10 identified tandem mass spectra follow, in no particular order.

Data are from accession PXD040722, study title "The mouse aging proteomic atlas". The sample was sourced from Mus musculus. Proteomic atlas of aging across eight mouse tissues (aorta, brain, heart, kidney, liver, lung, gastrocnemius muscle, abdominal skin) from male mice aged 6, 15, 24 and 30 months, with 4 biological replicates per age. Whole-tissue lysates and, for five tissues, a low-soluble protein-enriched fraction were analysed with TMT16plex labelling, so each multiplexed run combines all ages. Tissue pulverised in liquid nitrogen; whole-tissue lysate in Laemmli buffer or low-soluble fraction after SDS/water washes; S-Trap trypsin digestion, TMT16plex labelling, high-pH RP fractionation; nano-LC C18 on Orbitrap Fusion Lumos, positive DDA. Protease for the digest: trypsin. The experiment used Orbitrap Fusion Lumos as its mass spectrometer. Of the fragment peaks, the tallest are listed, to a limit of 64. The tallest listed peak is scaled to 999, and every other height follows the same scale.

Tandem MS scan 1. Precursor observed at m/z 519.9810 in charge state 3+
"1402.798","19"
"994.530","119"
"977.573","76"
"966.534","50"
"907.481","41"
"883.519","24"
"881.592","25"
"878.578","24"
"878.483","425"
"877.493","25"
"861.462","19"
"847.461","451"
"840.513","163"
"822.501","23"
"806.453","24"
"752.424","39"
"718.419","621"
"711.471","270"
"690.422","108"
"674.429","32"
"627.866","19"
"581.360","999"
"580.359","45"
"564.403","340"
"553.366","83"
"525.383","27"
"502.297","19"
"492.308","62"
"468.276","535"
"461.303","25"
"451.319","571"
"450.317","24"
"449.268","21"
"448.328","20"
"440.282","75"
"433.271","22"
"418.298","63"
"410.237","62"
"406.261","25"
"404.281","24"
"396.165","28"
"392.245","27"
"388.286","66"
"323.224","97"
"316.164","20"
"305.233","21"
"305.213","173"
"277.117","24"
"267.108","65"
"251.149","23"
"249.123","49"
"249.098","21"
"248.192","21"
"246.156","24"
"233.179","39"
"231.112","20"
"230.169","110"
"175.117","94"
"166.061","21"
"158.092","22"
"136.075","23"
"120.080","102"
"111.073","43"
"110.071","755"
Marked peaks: 451.319: y1, 564.403: y2, 711.471: y3, 840.513: y4, 977.573: y5, 468.276: b1, 581.360: b2, 718.419: b3, 847.461: b4, 994.530: b5, 822.501: y4-H2O, 440.282: a1, 553.366: a2, 690.422: a3, 966.534: a5, 249.098: int(HE-H2O), 249.123: int(EF-CO), 251.149: int(IH), 267.108: int(HE), 277.117: int(EF), 110.071: H immonium, 120.080: F immonium, 136.075: Y immonium, 305.213: cleaved tag, 111.073: H immonium iso1
Candidates, best first:
1) [+304.2071]-YIHEFLK[+304.2071] | almost certain
Monoisotopic mass: 1556.9212 Da
Precursor mass error: -0.0 ppm
Intensity explained: 77%
Organism: Mus musculus

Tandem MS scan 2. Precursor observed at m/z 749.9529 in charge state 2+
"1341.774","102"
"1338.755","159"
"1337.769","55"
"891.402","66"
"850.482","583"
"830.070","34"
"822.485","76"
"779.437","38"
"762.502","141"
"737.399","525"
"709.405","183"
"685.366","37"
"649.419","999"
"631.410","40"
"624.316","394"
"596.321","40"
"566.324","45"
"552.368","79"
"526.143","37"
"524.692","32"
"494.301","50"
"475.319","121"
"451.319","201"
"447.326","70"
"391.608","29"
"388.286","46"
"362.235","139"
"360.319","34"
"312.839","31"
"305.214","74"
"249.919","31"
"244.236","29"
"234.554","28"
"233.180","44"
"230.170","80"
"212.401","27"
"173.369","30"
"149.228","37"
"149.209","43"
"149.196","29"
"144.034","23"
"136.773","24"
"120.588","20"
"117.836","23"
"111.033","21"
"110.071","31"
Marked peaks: 451.319: y1, 552.368: y2, 649.419: y3, 762.502: y4, 362.235: b1, 475.319: b2, 624.316: b3, 737.399: b4, 850.482: b5, 631.410: y3-H2O, 447.326: a2, 596.321: a3, 709.405: a4, 822.485: a5, 305.214: cleaved tag
Candidates, best first:
1) [+304.2071]-GLC[+45.9877]IIPTK[+304.2071] | highly likely
Organism: Mus musculus

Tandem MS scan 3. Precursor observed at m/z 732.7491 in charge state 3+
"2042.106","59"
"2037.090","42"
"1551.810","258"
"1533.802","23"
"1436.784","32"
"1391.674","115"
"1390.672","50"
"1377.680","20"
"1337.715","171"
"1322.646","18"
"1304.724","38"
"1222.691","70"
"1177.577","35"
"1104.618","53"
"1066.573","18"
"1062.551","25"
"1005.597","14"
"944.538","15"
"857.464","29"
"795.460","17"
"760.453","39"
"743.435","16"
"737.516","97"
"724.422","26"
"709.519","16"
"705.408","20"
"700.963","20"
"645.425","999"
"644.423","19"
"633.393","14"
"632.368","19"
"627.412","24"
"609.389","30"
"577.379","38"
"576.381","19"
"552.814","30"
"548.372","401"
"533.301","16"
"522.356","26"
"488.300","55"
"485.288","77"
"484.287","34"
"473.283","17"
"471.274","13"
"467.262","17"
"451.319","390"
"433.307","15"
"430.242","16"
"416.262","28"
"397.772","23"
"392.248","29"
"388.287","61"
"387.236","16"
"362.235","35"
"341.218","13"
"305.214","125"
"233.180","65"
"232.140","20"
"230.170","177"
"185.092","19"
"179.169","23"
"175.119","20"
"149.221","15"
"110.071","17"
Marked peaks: 451.319: y1, 548.372: y2, 645.425: y3, 760.453: y4, 737.516: b1, 397.772: b2++, 1222.691: b6, 1337.715: b7, 1436.784: b8, 1551.810: b9, 433.307: y1-H2O, 627.412: y3-H2O, 1533.802: b9-H2O, 709.519: a1, 185.092: int(PS), 305.214: cleaved tag
Candidates, best first:
1) [+304.2071]-K[+304.2071]GPSEDDVDPPK[+304.2071] | almost certain
Monoisotopic mass: 2195.2255 Da
Precursor mass error: -0.0 ppm
Intensity explained: 63%
Organism: Mus musculus

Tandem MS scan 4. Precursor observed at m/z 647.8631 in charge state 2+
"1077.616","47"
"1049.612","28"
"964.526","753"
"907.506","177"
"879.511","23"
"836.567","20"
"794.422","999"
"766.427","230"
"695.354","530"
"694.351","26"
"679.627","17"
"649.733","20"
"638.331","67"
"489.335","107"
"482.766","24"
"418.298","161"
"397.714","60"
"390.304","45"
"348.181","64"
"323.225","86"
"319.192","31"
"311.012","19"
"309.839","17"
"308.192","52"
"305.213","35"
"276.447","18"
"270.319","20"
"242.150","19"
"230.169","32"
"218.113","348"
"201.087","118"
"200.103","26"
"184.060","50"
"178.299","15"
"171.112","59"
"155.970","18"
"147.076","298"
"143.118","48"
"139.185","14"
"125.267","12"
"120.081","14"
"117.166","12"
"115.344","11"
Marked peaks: 147.076: y1, 218.113: y2, 418.298: b1, 489.335: b2, 638.331: b3, 695.354: b4, 794.422: b5, 907.506: b6, 964.526: b7, 1077.616: b8, 200.103: y2-H2O, 201.087: y2-NH3, 390.304: a1, 766.427: a5, 879.511: a6, 1049.612: a8, 143.118: int(IG-CO), 171.112: int(IG), 242.150: int(GIA), 305.213: cleaved tag
Candidates, best first:
1) [+304.2071]-LAC[+45.9877]GVIGIAQ | highly likely
Organism: Mus musculus

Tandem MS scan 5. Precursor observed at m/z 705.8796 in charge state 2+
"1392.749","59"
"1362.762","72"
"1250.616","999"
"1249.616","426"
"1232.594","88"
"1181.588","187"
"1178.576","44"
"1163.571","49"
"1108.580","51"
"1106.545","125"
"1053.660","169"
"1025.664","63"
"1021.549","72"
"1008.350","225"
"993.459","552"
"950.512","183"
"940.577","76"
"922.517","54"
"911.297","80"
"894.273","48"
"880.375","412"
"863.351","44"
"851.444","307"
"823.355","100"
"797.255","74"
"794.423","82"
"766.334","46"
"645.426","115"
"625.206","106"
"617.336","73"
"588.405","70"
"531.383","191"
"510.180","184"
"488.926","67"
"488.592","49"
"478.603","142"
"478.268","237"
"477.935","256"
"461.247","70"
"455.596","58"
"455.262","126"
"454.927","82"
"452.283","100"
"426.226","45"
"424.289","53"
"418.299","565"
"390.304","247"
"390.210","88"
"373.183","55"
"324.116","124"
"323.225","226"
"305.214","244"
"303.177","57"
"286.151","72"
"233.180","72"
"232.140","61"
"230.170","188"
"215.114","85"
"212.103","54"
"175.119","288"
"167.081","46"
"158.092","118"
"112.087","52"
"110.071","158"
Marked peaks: 175.119: y1, 232.140: y2, 303.177: y3, 390.210: y4, 461.247: y5, 617.336: y7, 766.334: y8, 823.355: y9, 880.375: y10, 993.459: y11, 418.299: b1, 531.383: b2, 588.405: b3, 645.426: b4, 794.423: b5, 851.444: b6, 950.512: b7, 1021.549: b8, 1108.580: b9, 158.092: y1-NH3, 215.114: y2-NH3, 286.151: y3-NH3, 373.183: y4-NH3, 863.351: y10-NH3, 390.304: a1, 922.517: a7, 112.087: R-NH3 immonium, 305.214: cleaved tag
Candidates, best first:
1) [+304.2071]-LLGGC[+45.9877]GVASAGR | highly likely
Organism: Mus musculus

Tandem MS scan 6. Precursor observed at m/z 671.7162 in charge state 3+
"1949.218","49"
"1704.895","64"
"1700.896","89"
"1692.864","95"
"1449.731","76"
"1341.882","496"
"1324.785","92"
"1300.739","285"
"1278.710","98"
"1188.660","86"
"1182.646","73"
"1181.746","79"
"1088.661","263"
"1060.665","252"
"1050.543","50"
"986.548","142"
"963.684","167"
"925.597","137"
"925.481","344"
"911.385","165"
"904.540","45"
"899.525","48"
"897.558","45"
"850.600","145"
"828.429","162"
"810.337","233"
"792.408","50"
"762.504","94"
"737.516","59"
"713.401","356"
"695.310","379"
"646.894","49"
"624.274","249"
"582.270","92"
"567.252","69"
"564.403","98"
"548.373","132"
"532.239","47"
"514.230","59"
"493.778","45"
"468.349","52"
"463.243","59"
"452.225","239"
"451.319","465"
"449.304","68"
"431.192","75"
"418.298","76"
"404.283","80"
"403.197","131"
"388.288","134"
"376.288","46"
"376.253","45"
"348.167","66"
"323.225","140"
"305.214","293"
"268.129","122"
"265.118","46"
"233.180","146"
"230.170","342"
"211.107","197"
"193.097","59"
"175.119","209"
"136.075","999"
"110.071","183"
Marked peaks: 451.319: y1, 564.403: y2, 713.401: y3, 828.429: y4, 925.481: y5, 463.243: y5++, 737.516: b1, 925.597: b3, 1088.661: b4, 1300.739: b6, 1449.731: b7, 1060.665: a4, 136.075: Y immonium, 305.214: cleaved tag
Candidates, best first:
1) [+304.2071]-K[+304.2071]TSYPDC[+45.9877]IK[+304.2071] | highly likely

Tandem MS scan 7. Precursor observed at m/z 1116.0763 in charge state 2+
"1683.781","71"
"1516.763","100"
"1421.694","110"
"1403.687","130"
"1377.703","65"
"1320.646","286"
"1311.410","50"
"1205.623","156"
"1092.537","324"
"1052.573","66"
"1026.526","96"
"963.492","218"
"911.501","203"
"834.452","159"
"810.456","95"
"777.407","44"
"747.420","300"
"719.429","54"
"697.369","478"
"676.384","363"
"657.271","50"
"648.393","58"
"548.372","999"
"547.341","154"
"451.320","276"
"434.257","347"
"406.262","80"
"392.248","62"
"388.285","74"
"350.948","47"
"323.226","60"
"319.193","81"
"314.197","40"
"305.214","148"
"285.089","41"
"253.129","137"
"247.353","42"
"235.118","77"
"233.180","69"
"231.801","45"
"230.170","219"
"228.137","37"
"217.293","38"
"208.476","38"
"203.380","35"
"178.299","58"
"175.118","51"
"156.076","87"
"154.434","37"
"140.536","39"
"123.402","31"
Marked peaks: 451.320: y1, 548.372: y2, 697.369: y3, 810.456: y4, 911.501: y5, 1026.526: y6, 434.257: b1, 547.341: b2, 676.384: b3, 747.420: b4, 834.452: b5, 963.492: b6, 1092.537: b7, 1205.623: b8, 1320.646: b9, 1421.694: b10, 1683.781: b12, 1403.687: b10-H2O, 1516.763: b11-H2O, 406.262: a1, 648.393: a3, 719.429: a4, 305.214: cleaved tag
Candidates, best first:
1) [+304.2071]-ELEASEELDTIC[+45.9877]PK[+304.2071] | highly likely
Organism: Mus musculus

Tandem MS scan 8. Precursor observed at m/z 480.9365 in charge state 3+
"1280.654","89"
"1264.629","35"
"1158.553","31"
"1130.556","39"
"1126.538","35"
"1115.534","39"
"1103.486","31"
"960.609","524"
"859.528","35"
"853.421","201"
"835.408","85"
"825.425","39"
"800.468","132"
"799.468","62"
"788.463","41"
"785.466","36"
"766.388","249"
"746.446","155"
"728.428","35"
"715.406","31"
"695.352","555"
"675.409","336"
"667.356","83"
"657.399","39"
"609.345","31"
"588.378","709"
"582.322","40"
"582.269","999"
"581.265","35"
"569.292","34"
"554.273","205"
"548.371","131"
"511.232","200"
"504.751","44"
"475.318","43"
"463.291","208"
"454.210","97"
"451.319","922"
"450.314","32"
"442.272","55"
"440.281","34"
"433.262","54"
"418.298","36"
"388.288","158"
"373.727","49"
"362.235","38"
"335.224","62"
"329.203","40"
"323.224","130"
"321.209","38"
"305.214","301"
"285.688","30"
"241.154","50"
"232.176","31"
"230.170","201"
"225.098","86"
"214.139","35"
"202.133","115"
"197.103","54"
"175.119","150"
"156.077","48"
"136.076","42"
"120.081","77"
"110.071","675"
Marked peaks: 451.319: y1, 588.378: y2, 675.409: y3, 746.446: y4, 373.727: y4++, 859.528: y5, 454.210: b1, 511.232: b2, 582.269: b3, 695.352: b4, 766.388: b5, 853.421: b6, 657.399: y3-H2O, 329.203: y3-H2O++, 835.408: b6-H2O, 554.273: a3, 667.356: a4, 825.425: a6, 197.103: int(SH-CO), 225.098: int(SH), 110.071: H immonium, 305.214: cleaved tag
Candidates, best first:
1) [+304.2071]-C[+45.9877]GALASHK[+304.2071] | highly likely
Organism: Mus musculus

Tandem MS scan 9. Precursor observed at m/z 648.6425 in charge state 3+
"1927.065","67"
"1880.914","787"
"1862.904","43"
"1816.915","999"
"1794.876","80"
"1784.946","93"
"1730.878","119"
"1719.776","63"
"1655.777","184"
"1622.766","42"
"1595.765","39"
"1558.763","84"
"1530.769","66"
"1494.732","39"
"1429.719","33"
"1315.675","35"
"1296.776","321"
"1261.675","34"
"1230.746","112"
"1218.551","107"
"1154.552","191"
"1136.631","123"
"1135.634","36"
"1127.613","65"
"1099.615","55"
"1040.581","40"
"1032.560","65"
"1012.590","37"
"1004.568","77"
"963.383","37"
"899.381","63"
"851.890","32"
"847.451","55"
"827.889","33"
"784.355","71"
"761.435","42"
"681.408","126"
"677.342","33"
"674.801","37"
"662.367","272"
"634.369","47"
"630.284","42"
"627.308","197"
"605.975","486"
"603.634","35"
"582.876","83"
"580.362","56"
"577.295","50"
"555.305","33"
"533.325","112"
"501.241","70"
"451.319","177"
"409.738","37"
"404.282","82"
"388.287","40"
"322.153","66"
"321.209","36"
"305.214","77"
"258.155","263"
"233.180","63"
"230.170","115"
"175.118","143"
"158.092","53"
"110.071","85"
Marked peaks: 175.118: y1, 322.153: y2, 404.282: b1, 533.325: b2, 662.367: b3, 761.435: b4, 1032.560: b6, 1622.766: b11, 158.092: y1-NH3, 258.155: y2-CH4SO, 501.241: y4-CH4SO, 630.284: y5-CH4SO, 963.383: y8-CH4SO, 1218.551: y10-CH4SO, 1315.675: b9-CH4SO, 1429.719: b10-CH4SO, 1558.763: b11-CH4SO, 634.369: a3, 1004.568: a6, 627.308: prec-CH4SO+++, 305.214: cleaved tag
Candidates, best first:
1) [+304.2071]-VEEVRDAM[+15.9949]ENEM[+15.9949]R | highly likely
Monoisotopic mass: 1942.9049 Da
Precursor mass error: +0.4 ppm
Intensity explained: 27%
Organism: Mus musculus

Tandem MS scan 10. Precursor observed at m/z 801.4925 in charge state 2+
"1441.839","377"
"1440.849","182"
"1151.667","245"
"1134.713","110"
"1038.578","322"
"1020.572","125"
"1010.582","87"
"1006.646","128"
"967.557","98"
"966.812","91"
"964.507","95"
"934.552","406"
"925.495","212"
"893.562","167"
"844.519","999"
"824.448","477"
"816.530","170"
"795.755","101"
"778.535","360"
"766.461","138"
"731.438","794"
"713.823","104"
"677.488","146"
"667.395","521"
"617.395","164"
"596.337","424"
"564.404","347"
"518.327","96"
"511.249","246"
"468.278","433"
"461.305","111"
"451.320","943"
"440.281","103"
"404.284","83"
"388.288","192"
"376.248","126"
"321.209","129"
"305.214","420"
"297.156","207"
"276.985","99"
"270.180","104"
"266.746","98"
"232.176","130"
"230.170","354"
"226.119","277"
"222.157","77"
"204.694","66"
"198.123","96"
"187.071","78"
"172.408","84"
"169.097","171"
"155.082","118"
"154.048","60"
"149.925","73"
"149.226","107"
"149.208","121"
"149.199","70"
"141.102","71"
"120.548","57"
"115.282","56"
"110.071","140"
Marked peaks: 451.320: y1, 564.404: y2, 677.488: y3, 778.535: y4, 893.562: y5, 1006.646: y6, 1134.713: y7, 468.278: b1, 596.337: b2, 824.448: b4, 925.495: b5, 1038.578: b6, 1151.667: b7, 1020.572: b6-H2O, 440.281: a1, 1010.582: a6, 305.214: cleaved tag
Candidates, best first:
1) [+304.2071]-YQLDTLLK[+304.2071] | almost certain
Monoisotopic mass: 1600.9685 Da
Precursor mass error: +1.2 ppm
Intensity explained: 39%
Organism: Mus musculus